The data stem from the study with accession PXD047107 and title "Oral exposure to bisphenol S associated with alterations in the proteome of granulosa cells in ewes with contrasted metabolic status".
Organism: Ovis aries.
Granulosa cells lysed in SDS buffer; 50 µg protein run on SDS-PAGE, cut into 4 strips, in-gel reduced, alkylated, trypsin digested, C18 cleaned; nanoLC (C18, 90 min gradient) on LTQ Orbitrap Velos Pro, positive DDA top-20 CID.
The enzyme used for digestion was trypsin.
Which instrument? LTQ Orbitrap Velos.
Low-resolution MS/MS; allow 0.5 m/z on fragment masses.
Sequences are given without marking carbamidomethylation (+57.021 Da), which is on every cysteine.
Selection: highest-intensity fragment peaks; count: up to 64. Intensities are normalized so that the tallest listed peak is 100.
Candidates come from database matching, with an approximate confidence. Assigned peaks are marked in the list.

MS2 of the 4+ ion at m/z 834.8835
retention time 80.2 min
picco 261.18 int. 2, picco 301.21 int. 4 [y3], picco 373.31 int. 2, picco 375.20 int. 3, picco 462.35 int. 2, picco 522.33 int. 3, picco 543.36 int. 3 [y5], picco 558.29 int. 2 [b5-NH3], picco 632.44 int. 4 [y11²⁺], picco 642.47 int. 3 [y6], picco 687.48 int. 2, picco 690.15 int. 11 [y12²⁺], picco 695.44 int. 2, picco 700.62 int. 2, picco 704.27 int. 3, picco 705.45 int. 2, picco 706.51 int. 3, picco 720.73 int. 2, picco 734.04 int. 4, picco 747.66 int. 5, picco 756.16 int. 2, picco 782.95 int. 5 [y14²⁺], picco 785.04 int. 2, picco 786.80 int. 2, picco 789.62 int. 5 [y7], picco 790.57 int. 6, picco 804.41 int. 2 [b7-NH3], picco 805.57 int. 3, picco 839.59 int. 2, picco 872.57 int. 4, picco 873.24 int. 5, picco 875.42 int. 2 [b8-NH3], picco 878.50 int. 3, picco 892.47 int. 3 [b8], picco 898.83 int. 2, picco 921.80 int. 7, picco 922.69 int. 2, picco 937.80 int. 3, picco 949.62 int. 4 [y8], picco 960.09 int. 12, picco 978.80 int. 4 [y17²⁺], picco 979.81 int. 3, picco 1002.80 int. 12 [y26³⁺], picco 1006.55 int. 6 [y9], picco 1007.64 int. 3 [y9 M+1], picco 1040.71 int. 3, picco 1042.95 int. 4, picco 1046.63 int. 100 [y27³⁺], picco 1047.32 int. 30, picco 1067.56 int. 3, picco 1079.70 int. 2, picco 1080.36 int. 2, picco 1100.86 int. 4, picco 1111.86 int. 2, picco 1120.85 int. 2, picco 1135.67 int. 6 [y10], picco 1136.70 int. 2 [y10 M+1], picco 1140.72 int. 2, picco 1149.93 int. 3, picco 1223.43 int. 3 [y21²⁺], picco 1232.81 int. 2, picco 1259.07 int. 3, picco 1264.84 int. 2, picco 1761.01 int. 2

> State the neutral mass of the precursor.
(m/z − 1.00728) × 4 = 3335.505 Da.

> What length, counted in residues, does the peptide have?
Residue count: 29.

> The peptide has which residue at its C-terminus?
The residue is lysine (K).

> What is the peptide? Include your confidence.
#1 TVMENFVAFVDKCCAADDKEGCFVLEGPK, 0.99

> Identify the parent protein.
Albumin (ALB, P14639), residues 569 to 597 (other genes whose proteins hold it: 1).